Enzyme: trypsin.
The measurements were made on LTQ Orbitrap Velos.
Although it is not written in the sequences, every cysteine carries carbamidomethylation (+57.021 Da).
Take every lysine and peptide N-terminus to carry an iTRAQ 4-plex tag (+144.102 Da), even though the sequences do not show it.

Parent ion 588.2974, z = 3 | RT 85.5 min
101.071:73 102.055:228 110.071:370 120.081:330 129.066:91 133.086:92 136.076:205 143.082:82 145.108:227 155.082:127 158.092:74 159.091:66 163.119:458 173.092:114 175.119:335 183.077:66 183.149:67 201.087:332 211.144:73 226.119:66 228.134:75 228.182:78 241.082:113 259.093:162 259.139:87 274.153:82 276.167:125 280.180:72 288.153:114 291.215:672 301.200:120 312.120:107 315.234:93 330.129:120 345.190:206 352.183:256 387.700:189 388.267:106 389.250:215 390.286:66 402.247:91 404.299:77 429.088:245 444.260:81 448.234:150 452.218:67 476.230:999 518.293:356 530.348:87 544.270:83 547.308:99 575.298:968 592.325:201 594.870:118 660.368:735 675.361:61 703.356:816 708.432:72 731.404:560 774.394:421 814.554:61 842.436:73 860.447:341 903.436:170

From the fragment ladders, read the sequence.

In neutral form, the 3+ precursor at m/z 588.2974 has a mass of 1761.870 Da.

From a start of water plus a proton (19.018), the y ions read from the C-terminal end:
y1 175.119: +156.101 = R
y2 276.167: +101.048 = T
y3 389.250: +113.083 = L/I
y4 518.293: +129.043 = E
y6 660.368: +142.075 = maybe A + A
y7 731.404: +71.036 = A
y8 860.447: +129.043 = E
Going from the last y ion to the whole peptide (MH+): 902.43 = an unread stretch

Start at 1.007 (a proton) and follow the b series from the N-terminus:
b1 274.153: +273.146 = E with the terminal +144.10
b2 345.190: +71.037 = A
b3 476.230: +131.040 = M
b4 575.298: +99.068 = V
b5 703.356: +128.058 = Q
b6 774.394: +71.038 = A
b7 903.436: +129.042 = E

These singly charged ions give only part of the sequence: EAMVQAEEA<142.075>ELTR. L is written for L/I.

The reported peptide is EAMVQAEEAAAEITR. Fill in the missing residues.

- AA: calculated 142.074, observed 142.075
Calculated mass 1761.869 Da; observed 1761.870 Da.

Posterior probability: 0.99
Matched peaks: y1 = 175.119, y2 = 276.167, y3 = 389.250, y4 = 518.293, y6 = 660.368, y7 = 731.404, y8 = 860.447, b1 = 274.153, b2 = 345.190, b3 = 476.230, b4 = 575.298, b5 = 703.356, b6 = 774.394, b7 = 903.436, y1-NH3 = 158.092, y2-NH3 = 259.139, y8-H2O = 842.436, a3 = 448.234, a4 = 547.308, a5 = 675.361, AA internal = 143.082, AE-CO internal = 173.092, AE-H2O internal = 183.077, AE internal = 201.087, VQ internal = 228.134, EE-H2O internal = 241.082, EE internal = 259.093, AEE-H2O internal = 312.120, AEE internal = 330.129, immonium Q = 101.071, immonium E = 102.055, tag ion = 145.108